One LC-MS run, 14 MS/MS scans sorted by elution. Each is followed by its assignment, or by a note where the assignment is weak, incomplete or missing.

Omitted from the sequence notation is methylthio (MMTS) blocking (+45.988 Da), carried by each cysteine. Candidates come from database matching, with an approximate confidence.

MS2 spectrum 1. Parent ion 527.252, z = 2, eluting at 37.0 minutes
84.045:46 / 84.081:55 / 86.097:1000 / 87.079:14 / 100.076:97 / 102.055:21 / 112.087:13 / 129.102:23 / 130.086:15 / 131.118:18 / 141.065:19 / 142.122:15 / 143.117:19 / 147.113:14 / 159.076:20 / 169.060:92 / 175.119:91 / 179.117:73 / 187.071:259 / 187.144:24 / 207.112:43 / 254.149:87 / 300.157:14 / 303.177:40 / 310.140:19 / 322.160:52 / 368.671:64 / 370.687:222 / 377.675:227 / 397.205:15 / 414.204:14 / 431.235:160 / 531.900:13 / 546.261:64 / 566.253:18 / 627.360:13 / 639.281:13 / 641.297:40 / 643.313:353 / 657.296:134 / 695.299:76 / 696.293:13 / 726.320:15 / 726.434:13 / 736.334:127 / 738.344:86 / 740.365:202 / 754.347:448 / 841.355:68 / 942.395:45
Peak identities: nothing assigned
Possible identities: not identified
Observed mass: 1052.489 Da

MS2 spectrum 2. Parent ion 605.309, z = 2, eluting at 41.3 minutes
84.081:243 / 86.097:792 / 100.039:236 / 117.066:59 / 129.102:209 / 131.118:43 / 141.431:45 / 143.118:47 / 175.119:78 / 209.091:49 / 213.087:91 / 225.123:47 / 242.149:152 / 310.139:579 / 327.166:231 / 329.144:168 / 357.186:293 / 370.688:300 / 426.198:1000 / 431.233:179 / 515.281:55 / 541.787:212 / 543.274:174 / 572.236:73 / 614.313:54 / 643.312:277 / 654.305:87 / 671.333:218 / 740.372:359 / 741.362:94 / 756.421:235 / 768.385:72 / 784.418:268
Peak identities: nothing assigned
Possible identities: unidentified
Observed mass: 1208.603 Da

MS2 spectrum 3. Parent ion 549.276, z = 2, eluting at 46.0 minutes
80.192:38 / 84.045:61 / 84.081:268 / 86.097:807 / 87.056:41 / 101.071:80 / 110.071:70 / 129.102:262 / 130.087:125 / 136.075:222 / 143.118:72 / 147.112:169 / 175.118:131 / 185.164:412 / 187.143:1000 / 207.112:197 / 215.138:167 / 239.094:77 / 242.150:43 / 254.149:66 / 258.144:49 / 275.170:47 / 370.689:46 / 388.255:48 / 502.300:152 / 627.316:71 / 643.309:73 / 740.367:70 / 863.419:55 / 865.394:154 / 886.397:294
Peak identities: nothing assigned
Possible identities: no peptide assigned
Observed mass: 1096.537 Da

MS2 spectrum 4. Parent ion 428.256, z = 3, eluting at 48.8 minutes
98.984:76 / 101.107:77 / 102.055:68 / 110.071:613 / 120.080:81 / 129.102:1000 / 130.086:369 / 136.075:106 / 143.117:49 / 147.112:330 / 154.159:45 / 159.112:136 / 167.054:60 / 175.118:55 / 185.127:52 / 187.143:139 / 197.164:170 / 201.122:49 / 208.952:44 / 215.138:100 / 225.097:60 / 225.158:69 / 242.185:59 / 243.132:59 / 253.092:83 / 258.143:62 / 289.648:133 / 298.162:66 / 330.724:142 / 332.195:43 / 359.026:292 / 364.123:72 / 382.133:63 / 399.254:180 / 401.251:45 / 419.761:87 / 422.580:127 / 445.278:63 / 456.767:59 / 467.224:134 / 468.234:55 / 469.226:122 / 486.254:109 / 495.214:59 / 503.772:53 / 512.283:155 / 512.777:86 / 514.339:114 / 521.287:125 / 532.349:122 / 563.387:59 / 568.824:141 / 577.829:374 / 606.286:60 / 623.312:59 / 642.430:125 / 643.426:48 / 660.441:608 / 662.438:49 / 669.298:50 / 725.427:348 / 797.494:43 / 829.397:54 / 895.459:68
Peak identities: nothing assigned
Possible identities: unassigned
Observed mass: 1281.746 Da

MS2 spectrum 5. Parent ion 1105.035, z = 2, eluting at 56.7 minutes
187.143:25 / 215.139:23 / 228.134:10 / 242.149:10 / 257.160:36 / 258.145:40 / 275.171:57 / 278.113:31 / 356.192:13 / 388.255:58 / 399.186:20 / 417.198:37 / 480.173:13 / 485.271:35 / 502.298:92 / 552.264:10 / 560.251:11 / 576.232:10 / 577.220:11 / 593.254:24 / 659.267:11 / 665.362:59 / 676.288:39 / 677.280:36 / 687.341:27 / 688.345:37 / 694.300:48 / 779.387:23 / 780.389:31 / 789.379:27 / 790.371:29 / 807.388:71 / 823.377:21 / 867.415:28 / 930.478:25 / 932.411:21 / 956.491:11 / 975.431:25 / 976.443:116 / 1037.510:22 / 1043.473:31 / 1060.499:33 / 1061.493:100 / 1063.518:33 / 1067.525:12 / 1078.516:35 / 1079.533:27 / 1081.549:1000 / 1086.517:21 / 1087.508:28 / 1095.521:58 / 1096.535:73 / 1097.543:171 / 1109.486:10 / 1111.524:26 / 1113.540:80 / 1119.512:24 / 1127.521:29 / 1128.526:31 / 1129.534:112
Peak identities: nothing assigned
Possible identities: no reliable match
Observed mass: 2208.055 Da

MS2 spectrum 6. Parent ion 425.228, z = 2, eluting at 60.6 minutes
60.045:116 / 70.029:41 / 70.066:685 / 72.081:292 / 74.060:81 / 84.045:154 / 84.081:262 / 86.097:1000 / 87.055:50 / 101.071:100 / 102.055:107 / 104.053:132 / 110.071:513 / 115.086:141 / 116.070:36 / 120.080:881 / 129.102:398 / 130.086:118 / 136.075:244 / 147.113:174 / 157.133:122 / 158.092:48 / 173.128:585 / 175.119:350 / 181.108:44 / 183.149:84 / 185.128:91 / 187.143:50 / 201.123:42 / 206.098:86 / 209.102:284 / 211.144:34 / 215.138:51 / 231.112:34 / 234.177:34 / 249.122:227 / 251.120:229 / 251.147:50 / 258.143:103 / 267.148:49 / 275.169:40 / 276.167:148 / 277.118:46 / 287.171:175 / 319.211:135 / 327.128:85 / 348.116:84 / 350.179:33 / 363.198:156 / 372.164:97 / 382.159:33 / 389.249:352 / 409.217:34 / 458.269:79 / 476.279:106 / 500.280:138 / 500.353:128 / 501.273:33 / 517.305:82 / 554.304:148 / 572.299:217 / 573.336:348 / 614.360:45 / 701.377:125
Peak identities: 175.12 [y1], 276.17 [y2], 363.20 [y3], 476.28 [y4], 573.34 [y5], 287.17 [y5++], 277.12 [b2], 158.09 [y1-NH3], 458.27 [y4-H2O], 249.12 [a2], 60.05 [immonium S], 70.07 [immonium P], 74.06 [immonium T], 84.05 [immonium E-H2O], 86.10 [immonium L/I], 102.06 [immonium E], 120.08 [immonium F]
Possible identities:
1. FEPLSTR 0.80
Observed mass: 848.441 Da

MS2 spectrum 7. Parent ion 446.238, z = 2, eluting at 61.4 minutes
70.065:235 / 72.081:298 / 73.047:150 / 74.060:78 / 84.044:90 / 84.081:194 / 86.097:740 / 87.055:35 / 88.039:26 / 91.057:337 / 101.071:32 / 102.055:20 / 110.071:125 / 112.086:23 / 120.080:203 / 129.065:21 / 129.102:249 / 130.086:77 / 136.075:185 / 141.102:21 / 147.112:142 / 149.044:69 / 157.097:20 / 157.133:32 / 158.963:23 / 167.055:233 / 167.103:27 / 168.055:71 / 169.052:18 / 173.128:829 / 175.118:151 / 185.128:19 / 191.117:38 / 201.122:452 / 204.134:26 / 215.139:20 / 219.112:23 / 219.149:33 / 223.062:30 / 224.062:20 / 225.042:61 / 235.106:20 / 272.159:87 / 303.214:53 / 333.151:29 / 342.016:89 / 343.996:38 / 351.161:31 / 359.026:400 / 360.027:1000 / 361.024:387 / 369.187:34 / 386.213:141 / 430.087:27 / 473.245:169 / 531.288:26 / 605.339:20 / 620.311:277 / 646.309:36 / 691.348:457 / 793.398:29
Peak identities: nothing assigned
Possible identities: unknown
Observed mass: 890.461 Da

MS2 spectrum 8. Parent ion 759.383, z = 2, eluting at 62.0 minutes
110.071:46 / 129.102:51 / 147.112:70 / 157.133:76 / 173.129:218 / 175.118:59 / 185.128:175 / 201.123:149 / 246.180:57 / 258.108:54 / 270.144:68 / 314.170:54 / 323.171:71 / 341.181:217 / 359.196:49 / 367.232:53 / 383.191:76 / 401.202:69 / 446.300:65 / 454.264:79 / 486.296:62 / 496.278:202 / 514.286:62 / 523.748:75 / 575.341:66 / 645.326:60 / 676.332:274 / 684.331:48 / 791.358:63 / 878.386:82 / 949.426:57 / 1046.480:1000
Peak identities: nothing assigned
Possible identities: unknown
Observed mass: 1516.751 Da

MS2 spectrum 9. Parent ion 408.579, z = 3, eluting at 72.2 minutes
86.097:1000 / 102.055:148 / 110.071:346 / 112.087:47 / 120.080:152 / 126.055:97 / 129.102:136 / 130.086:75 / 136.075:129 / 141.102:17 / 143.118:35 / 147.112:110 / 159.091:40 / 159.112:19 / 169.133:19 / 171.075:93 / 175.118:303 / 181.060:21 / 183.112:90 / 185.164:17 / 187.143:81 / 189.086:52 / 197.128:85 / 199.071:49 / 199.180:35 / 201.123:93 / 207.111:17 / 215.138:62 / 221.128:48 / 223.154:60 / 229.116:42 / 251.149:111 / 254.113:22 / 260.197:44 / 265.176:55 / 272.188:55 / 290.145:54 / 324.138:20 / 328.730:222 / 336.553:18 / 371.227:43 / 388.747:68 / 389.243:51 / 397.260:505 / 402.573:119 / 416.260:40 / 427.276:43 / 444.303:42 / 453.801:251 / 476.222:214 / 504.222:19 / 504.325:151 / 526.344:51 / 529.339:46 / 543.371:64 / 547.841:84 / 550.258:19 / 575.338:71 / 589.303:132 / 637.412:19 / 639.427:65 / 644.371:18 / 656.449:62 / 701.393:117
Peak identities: 175.12 [y1], 543.37 [y4], 272.19 [y4++], 656.45 [y5], 328.73 [y5++], 229.12 [b2], 526.34 [y4-NH3], 639.43 [y5-NH3], 550.26 [b6-H2O], 201.12 [a2], 402.57 [precursor-H2O+++], 86.10 [immonium L/I], 112.09 [immonium R-NH3]
Possible identities:
1. IDPNGAILRVR 0.45
Observed mass: 1222.715 Da

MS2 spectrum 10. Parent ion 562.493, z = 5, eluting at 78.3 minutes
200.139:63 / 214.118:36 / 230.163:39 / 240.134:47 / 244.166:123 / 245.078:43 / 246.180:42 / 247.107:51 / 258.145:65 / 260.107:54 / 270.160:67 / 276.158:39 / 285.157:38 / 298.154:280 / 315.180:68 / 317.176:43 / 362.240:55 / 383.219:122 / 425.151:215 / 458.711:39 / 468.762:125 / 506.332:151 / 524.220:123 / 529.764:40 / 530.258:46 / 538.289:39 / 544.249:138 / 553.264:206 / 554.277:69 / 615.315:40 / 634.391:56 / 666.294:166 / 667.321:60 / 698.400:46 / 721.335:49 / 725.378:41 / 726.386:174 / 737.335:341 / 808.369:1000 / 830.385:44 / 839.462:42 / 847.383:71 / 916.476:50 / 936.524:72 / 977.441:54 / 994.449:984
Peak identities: nothing assigned
Possible identities: no confident match
Observed mass: 2807.429 Da

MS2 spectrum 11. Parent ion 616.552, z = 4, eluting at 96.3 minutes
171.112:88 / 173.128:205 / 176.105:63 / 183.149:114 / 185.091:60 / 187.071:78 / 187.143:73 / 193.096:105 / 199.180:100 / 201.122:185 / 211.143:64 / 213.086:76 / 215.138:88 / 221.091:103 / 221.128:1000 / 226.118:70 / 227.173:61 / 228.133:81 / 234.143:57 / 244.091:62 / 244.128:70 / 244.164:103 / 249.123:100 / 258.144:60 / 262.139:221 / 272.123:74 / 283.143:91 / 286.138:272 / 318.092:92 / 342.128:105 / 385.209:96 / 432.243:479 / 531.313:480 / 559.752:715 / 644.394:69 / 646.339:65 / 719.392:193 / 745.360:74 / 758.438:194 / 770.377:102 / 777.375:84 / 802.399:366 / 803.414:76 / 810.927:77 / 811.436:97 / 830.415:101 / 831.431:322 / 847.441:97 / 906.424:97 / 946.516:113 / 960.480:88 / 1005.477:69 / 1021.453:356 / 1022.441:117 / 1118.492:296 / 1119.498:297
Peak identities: 262.14 [y2], 432.24 [y4], 531.31 [y5], 644.39 [y6], 758.44 [y7], 249.12 [b2], 244.13 [y2-H2O], 221.13 [a2], 286.14 [internal GLD], 318.09 [internal SDD], 342.13 [internal PDE], 385.21 [internal VGLD]
Possible identities:
1. TFSDDANKIKDPDEENIVGLDK 0.90
Formula: C105H167N27O41 | Observed mass: 2462.179 Da

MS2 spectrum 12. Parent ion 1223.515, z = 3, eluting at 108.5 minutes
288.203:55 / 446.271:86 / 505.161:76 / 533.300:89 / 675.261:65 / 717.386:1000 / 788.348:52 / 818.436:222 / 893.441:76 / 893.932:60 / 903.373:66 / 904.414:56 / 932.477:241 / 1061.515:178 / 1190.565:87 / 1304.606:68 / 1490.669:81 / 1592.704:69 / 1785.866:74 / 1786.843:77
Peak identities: nothing assigned
Possible identities: unidentified
Observed mass: 3667.523 Da

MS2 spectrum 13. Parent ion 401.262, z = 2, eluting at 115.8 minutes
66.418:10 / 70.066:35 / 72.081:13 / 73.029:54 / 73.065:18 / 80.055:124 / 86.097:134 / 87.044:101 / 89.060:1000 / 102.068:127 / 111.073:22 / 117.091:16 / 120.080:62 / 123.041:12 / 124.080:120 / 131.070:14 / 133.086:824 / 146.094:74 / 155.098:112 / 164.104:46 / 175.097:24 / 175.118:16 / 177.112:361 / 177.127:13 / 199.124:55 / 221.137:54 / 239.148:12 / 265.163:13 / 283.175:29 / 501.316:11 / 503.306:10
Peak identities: nothing assigned
Possible identities: no confident match
Observed mass: 800.509 Da

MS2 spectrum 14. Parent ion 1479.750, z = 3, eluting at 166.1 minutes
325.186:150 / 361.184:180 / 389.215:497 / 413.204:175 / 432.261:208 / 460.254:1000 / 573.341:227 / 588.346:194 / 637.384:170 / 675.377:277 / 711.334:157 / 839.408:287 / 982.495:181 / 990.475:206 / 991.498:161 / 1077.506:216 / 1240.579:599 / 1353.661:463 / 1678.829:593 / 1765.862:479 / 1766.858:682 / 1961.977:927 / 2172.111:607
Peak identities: nothing assigned
Possible identities: none found
Observed mass: 4436.228 Da

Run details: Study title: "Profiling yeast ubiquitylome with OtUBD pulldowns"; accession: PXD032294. Organism of origin: Saccharomyces cerevisiae. Experimental condition: material: whole cell lysate, affinity pulldown eluate; medium: YPD; time: mid-exponential phase. The proteins underwent trypsin digestion. The experiment used Q Exactive as its mass spectrometer.